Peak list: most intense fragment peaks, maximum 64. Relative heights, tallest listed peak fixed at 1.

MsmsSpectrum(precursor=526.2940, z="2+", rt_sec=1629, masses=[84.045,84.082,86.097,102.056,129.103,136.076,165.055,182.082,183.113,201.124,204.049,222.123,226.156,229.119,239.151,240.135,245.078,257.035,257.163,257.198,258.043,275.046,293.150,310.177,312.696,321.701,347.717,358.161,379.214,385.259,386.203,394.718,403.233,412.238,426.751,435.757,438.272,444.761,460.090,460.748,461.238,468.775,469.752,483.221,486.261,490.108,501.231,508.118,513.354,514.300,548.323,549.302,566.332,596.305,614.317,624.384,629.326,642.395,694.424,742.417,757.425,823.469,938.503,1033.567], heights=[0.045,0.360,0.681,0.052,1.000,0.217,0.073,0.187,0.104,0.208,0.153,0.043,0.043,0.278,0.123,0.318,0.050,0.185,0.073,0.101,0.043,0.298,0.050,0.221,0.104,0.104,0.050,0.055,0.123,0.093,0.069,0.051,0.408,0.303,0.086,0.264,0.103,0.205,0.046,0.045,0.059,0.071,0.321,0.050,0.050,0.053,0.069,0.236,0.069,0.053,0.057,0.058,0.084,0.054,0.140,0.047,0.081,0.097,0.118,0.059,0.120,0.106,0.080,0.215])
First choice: LDEKQKKY, very strong, 99%
Modified residues: none
Calculated monoisotopic mass: 1050.5710 Da
Error: +2.4 ppm
Share of listed intensity explained: 57%
Bonds covered: 7 of 7
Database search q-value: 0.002
Species: Homo sapiens
Observed mass: 1050.573 Da
Order not fixed by the main ion series: none
Ions assigned: 182.082 is y1, 310.177 is y2, 438.272 is y3, 566.332 is y4, 694.424 is y5, 347.717 is y5²⁺, 823.469 is y6, 412.238 is y6²⁺, 938.503 is y7, 469.752 is y7²⁺, 229.119 is b2, 358.161 is b3, 486.261 is b4, 614.317 is b5, 742.417 is b6, 435.757 is b7²⁺, 293.150 is y2-NH3, 548.323 is y4-H2O, 549.302 is y4-NH3, 403.233 is y6-H2O²⁺, 460.748 is y7-H2O²⁺, 461.238 is y7-NH3²⁺, 596.305 is b5-H2O, 426.751 is b7-H2O²⁺, 201.124 is a2, 245.078 is int. DE, 257.163 is int. KQ, 257.198 is int. KK, 385.259 is int. KQK, 386.203 is int. EKQ, 501.231 is int. DEKQ, 513.354 is int. KQKK, 514.300 is int. EKQK, 84.045 is immonium E-H2O, 84.082 is immonium K-NH3, 86.097 is immonium L/I, 102.056 is immonium E, 136.076 is immonium Y

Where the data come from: The biological source of the sample is Homo sapiens. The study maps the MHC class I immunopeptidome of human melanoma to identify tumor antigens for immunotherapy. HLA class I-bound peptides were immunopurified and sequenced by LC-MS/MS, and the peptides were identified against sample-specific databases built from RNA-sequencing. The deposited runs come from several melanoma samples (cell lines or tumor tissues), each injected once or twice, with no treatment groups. Sample details: extract: MHC class I immunoprecipitated peptides. Which protease was used? None; the peptides were measured undigested. The measurements were made on orbitrap.